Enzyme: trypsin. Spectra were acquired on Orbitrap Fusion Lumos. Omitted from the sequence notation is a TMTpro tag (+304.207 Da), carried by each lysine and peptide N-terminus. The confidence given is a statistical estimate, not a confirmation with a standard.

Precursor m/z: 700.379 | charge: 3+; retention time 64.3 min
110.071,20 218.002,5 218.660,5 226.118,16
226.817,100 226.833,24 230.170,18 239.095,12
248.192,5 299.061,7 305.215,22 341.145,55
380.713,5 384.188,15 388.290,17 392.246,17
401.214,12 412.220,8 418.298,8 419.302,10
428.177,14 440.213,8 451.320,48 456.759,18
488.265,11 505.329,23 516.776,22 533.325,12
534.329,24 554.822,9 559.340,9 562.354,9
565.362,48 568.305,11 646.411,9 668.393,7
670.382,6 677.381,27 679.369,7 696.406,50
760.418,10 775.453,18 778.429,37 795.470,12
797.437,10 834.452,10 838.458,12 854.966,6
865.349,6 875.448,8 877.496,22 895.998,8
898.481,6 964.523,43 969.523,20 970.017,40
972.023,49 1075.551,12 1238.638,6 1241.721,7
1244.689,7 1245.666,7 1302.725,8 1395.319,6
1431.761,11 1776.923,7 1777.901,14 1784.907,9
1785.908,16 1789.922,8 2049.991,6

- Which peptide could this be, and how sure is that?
  - SIGN[Deamidated]TVSPQDVMNK - 99%

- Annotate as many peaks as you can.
  cleaved tag 305.215; PQD internal 341.145; b1+ 392.246; VSPQ internal 412.220; SPQD internal 428.177; PQDV internal 440.213; y1+ 451.320; b2+ 505.329; b3+ 562.354; y2+ 565.362; y7++ 568.305; b4+ 677.381; y3-NH3+ 679.369; y3+ 696.406; b5-H2O+ 760.418; b5+ 778.429; y4+ 795.470; b6+ 877.496; b7+ 964.523

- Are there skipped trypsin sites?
  Missed sites: 0.

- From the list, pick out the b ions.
  b1, b2, b3, b4, b5, b6 and b7.